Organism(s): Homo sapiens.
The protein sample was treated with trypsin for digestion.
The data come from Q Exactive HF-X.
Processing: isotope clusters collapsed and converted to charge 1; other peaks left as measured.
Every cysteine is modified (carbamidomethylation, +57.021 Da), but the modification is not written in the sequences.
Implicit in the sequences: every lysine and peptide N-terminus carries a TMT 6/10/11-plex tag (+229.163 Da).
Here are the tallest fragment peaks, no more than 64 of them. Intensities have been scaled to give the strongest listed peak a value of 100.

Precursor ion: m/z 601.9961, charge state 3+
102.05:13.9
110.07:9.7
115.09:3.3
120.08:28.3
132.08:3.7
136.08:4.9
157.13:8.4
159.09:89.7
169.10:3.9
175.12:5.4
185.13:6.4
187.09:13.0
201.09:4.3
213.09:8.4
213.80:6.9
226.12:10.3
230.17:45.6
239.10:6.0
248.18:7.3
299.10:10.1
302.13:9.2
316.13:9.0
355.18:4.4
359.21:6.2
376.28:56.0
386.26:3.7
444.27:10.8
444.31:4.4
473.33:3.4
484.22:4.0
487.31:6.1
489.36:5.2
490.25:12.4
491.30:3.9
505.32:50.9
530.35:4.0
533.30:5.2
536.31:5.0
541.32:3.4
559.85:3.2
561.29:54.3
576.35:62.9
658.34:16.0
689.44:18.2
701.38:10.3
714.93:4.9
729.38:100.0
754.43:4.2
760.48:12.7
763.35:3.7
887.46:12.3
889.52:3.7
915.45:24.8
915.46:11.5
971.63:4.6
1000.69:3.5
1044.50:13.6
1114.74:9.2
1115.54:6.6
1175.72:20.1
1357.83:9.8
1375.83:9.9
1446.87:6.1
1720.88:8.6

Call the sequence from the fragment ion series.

Converting the precursor at m/z 601.9961 (3+) to neutral mass gives 1802.966 Da.

Reading from the C-terminal end, the y series starts at water plus a proton (19.018):
y1 376.28: +357.26 = K(+229.16)
y2 505.32: +129.04 = E
y3 576.35: +71.03 = A
y4 689.44: +113.09 = L/I
y5 760.48: +71.04 = A
y6 889.52: +129.04 = E
From the last y ion up to MH+: 914.45 = a stretch of undetermined residues

Here is the b series, read from the N-terminus and starting from a proton (1.007):
b1 359.21: +358.20 = E with the terminal +229.16
b2 490.25: +131.04 = M
b3 561.29: +71.04 = A
b4 658.34: +97.05 = P
b5 729.38: +71.04 = A
b6 915.46: +186.08 = W
b7 1044.50: +129.04 = E
b8 1115.54: +71.04 = A

The peptide comes out as EMAPAWEALAEK, calculated mass 1802.964 Da. The ladders do not distinguish L from I.

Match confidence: 0.99
Ions assigned: 376.28 (y1), 505.32 (y2), 576.35 (y3), 689.44 (y4), 760.48 (y5), 889.52 (y6), 359.21 (b1), 490.25 (b2), 561.29 (b3), 658.34 (b4), 729.38 (b5), 915.46 (b6), 1044.50 (b7), 1115.54 (b8), 487.31 (y2-H2O), 533.30 (a3), 701.38 (a5), 887.46 (a6), 157.13 (int(AL-CO)), 169.10 (int(AP)), 185.13 (int(AL)), 201.09 (int(EA)), 316.13 (int(WE)), 355.18 (int(PAW)), 484.22 (int(PAWE)), 102.05 (immonium E), 159.09 (immonium W), 230.17 (whole tag)